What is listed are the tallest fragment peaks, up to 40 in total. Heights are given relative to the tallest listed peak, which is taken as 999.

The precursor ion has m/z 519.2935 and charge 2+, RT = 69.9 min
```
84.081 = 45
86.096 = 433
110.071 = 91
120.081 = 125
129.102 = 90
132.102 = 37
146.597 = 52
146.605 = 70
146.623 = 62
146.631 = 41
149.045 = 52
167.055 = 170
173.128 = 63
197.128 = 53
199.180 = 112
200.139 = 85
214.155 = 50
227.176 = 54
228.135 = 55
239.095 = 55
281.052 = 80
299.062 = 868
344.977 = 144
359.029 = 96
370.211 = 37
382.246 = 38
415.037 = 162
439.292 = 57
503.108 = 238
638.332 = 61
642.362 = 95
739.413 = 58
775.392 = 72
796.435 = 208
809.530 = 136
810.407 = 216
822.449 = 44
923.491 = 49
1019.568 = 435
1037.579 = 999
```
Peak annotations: 1037.579 [prec] | 86.096 [immonium L/I] | 796.435 [y7] | 642.362 [y5] | 110.071 [immonium H] | 775.392 [b7-H2O] | 638.332 [b6-H2O] | 739.413 [y6] | 227.176 [y2-H2O] | 214.155 [a2] | 382.246 [y3] | 132.102 [y1] | 370.211 [y6++]
Ranking:
- QLGPPYHIL (very high)
Theoretical neutral mass: 1036.5706 Da | Error: +1.8 ppm | Cleavages seen: 5 of 8 | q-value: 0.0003 | Protein's organism: Homo sapiens

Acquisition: Origin (species): Homo sapiens. Experimental condition: run type: fraction series; strain: SK-N-MC expressing HLA-A*02:01; material: cells; health: Ewing sarcoma; treatment: untreated; extract: HLA class I peptides (bb7.2 immunoprecipitation); fraction: 5. The analysis was done without digesting the sample with a protease. The mass spectrometer used for acquisition was Orbitrap Fusion.